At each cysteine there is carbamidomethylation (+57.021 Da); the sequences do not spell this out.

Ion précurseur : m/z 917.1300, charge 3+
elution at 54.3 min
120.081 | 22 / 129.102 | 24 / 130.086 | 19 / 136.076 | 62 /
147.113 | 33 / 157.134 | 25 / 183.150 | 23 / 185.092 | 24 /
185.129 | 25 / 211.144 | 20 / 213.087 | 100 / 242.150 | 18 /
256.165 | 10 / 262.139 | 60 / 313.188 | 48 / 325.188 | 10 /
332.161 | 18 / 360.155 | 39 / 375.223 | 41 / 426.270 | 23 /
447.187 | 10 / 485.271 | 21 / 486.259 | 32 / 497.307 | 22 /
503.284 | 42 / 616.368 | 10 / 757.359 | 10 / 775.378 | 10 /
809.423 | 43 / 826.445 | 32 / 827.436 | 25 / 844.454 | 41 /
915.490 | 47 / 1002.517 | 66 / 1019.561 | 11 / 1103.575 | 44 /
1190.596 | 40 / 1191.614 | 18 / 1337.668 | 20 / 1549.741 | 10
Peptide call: ALQLANTNPLYPDFSTSANNIQIDK at M+1
How sure: tentative
Not ruled out: ALQLANTN(deam)PLYPDFSTSANNIQIDK (speculative); ALQLAN(deam)TNPLYPDFSTSANNIQIDK (speculative)
Protein: N-acetylgalactosamine kinase (GALK2, Q01415)
Protein positions: 78-102
Taxon: Homo sapiens
Peak assignments (first sequence): y1 = 147.113, y2 = 262.139, y3 = 375.223, y4 = 503.284, y5 = 616.368, y7 = 844.454, y8 = 915.490, y9 = 1002.517, y10 = 1103.575, y11 = 1190.596, y12 = 1337.668, y14 = 1549.741, y14++ = 775.378, b2 = 185.129, b3 = 313.188, b4 = 426.270, b5 = 497.307, b8 = 826.445, y1-H2O = 129.102, y1-NH3 = 130.086, y4-H2O = 485.271, y4-NH3 = 486.259, y7-NH3 = 827.436, b8-NH3 = 809.423, b10-NH3 = 1019.561, a2 = 157.134, internal PL-CO = 183.150, internal PD-CO = 185.092, internal PL = 211.144, internal PD = 213.087, internal LQ = 242.150, internal NPL = 325.188, internal PDF = 360.155, internal PDFS = 447.187, imm(F) = 120.081, imm(Y) = 136.076

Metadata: Biological source: Homo sapiens. Ions fragmented via HCD.